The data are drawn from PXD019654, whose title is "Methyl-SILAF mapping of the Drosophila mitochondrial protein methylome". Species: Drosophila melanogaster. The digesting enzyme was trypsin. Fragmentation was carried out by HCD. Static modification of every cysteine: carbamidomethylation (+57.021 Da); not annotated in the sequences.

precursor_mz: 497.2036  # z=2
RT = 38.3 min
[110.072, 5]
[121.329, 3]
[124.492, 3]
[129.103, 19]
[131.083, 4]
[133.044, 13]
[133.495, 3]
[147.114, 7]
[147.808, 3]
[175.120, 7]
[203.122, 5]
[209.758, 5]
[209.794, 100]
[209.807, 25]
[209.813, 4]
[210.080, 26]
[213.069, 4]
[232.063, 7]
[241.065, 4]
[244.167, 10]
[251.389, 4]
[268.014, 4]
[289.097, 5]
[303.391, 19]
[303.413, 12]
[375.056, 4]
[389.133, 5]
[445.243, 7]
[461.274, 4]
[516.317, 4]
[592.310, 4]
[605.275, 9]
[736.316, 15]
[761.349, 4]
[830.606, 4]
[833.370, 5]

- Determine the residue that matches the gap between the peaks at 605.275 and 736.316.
  Delta = 131.041; match: methionine (M) (residue mass 131.040).

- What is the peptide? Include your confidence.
  - CPMCSNPK, 99%

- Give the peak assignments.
  129.103 is y1-H2O+; 133.044 is a1+; 147.114 is y1+; 244.167 is y2+; 389.133 is b3+; 445.243 is y4+; 605.275 is y5+; 736.316 is y6+; 833.370 is y7+

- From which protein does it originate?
  Ferrochelatase, mitochondrial (FeCh, Q9V9S8), residues 363 to 370.

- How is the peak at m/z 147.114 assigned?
  m/z 147.114, ion y1+, the last residue (K), charge 1+.

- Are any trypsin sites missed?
  No, none.